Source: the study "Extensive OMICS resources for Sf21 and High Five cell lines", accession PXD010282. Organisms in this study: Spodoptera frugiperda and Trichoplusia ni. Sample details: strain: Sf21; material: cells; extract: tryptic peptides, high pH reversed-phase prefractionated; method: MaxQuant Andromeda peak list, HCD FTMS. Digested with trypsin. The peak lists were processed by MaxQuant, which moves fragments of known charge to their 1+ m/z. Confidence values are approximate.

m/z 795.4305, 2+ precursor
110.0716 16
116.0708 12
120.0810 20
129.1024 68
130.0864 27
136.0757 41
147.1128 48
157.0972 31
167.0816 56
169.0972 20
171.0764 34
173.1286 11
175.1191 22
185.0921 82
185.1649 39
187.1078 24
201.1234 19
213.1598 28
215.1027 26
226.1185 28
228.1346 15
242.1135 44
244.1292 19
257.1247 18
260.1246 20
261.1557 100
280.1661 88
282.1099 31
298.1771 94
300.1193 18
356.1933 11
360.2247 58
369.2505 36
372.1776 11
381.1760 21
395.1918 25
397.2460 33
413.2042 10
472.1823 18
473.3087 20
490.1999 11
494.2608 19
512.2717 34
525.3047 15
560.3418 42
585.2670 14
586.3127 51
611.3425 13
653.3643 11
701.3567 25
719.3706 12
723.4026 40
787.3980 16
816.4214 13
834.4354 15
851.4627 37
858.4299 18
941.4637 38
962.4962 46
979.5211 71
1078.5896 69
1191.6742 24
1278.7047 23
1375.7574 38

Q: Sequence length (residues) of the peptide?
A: Residue count: 14.

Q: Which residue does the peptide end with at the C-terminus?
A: Lysine, written K.

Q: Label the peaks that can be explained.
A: y2 261.1557 | internal-PSL 298.1771 | internal-PSL-H2O 280.1661 | internal-PS 185.0921 | y8 979.5211 | y9 1078.5896 | y1-H2O 129.1024 | y3 360.2247 | internal-PS-H2O 167.0816 | y1 147.1128 | y8-NH3 962.4962 | y5 560.3418 | immonium Y 136.0757 | y6 723.4026 | internal-LV-CO 185.1649 | y12 1375.7574 | y7 851.4627 | b5 512.2717 | internal-PSLV 397.2460 | internal-PS-CO 157.0972 | internal-DPS-H2O 282.1099 | internal-LV 213.1598 | y1-NH3 130.0864 | b2 215.1027 | y10 1191.6742 | a2 187.1078 | y11 1278.7047 | b4-H2O 381.1760 | y4 473.3087 | internal-SL 201.1234 | y2-NH3 244.1292 | b5-H2O 494.2608 | internal-DPS 300.1193 | internal-QQ 257.1247 | internal-VQ 228.1346 | internal-PSLVQ 525.3047 | y7-NH3 834.4354 | b6 611.3425 | internal-PSLVQQ 653.3643 | internal-VQQ 356.1933 | internal-SL-CO 173.1286 | internal-DPSL 413.2042

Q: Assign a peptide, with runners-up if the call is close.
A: VDPSLVQQYSIVNK 99%

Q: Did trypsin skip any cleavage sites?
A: The peptide contains none.

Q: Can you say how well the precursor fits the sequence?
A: The calculated m/z comes out at 795.4303, for an error of +0.2 ppm.